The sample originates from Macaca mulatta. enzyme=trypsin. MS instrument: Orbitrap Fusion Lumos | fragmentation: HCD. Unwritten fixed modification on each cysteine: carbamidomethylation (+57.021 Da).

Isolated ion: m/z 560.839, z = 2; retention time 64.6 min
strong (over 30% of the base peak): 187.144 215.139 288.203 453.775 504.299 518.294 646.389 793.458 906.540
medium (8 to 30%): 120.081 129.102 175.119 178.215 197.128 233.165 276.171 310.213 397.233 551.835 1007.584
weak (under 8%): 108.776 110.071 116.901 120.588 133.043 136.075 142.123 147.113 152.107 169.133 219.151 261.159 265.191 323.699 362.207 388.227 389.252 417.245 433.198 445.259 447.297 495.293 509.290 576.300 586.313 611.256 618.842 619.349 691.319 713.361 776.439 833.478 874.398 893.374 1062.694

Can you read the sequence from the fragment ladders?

Given a precursor m/z of 560.839 and a charge of 2+, the neutral mass equals 1119.663 Da.

y ladder, starting at 19.018 for water plus a proton, read from the C-terminus:
y1 175.119: +156.101 = R
y2 288.203: +113.084 = L/I
y3 417.245: +129.042 = E
y4 518.294: +101.049 = T
y5 646.389: +128.095 = K
y6 793.458: +147.069 = F
y7 906.540: +113.082 = L/I
y8 1007.584: +101.044 = T
From the final y ion to the whole peptide (MH+): 113.09 = L/I

b ions read from the N-terminal end; the starting point is a proton (1.007):
b2 215.139: +214.132 = possibly L/I + T (order not shown)
b 833.478: +618.339 = an unread stretch
From the final b ion to the full peptide (MH+, water subtracted): 269.18 = possibly L/I + R (order not shown)

It matches LTIFKTELR, which is 1119.665 Da by calculation. These steps cannot tell L from I.

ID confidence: firm, 99%
Fragment assignments: 120.081 is Imm-F, 175.119 is y1+, 187.144 is a2+, 197.128 is b2-H2O+, 215.139 is b2+, 233.165 is int(IF-CO), 261.159 is int(IF), 276.171 is int(FK), 288.203 is y2+, 310.213 is b3-H2O+, 323.699 is y5++, 362.207 is int(TIF), 388.227 is y6-H2O++, 397.233 is y6++, 417.245 is y3+, 445.259 is y7-NH3++, 453.775 is y7++, 495.293 is y8-H2O++, 504.299 is y8++, 518.294 is y4+, 551.835 is precursor-H2O++, 646.389 is y5+, 793.458 is y6+, 833.478 is b7+, 906.540 is y7+, 1007.584 is y8+